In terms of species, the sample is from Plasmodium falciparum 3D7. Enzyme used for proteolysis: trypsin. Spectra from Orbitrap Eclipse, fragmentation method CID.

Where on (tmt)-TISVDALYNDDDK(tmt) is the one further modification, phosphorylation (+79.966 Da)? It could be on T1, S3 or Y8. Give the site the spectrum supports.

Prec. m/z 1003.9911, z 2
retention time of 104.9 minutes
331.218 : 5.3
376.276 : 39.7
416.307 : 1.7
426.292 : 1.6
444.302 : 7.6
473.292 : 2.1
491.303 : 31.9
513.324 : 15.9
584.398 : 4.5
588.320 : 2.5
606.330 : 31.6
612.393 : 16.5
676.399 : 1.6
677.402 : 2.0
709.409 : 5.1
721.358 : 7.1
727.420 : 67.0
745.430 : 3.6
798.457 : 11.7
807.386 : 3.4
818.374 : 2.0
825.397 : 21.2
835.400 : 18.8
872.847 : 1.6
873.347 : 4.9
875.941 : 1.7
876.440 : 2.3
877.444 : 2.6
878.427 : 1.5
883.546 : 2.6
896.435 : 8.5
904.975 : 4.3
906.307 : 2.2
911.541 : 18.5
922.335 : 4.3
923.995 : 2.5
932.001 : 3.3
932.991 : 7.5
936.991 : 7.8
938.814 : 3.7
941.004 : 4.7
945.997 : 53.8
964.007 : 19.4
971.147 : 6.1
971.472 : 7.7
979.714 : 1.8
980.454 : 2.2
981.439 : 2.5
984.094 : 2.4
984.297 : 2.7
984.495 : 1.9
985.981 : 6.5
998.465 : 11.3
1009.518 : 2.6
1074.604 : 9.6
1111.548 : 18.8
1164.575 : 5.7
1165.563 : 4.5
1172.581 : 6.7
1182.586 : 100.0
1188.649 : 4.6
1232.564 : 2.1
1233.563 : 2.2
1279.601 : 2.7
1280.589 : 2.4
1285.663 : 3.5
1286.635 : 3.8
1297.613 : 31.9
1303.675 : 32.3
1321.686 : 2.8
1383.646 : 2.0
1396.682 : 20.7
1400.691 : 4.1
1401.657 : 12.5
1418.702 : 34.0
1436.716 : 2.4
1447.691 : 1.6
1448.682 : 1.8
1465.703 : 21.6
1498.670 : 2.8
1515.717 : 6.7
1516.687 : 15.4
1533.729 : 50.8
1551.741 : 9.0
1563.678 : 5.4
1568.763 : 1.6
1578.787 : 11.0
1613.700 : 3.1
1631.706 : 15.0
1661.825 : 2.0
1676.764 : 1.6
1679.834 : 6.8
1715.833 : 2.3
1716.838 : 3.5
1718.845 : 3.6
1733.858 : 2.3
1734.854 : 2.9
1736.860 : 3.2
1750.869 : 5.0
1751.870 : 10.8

Answer: S3 ((tmt)-TIS(ph)VDALYNDDDK(tmt)). For b1 at 331.218, b2 at 444.302 and y11 at 1563.678, S3 gives a match and placement on T1 gives none. The site that agrees with b5 at 825.397, y8 at 1182.586 and y9 at 1297.613 is S3 and not Y8.

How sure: confident
Fragment annotation:
- y1, 376.276
- y2, 491.303
- y3, 606.330
- y4, 721.358
- y5, 835.400
- y6, 998.465
- y7, 1111.548
- y8, 1182.586
- y9, 1297.613
- y10, 1396.682
- y11, 1563.678
- y12, 1676.764
- b1, 331.218
- b2, 444.302
- b5, 825.397
- b6, 896.435
- b7, 1009.518
- b8, 1172.581
- b9, 1286.635
- b10, 1401.657
- b11, 1516.687
- b12, 1631.706
- y2-H2O, 473.292
- y3-H2O, 588.320
- y5-NH3, 818.374
- y6-H2O, 980.454
- y6-NH3, 981.439
- y8-H2O, 1164.575
- y8-NH3, 1165.563
- y9-H2O, 1279.601
- y9-NH3, 1280.589
- y11-H3PO4, 1465.703
- y12-H3PO4, 1578.787
- b2-H2O, 426.292
- b3-H3PO4, 513.324
- b4-H3PO4, 612.393
- b5-H3PO4, 727.420
- b5-H2O, 807.386
- b6-H3PO4, 798.457
- b6-H2O, 878.427
- b7-H3PO4, 911.541
- b8-H3PO4, 1074.604
- b9-H3PO4, 1188.649
- b10-H3PO4, 1303.675
- b10-H2O, 1383.646
- b11-H3PO4, 1418.702
- b11-H2O, 1498.670
- b12-H3PO4, 1533.729
- b12-H2O, 1613.700
- a2, 416.307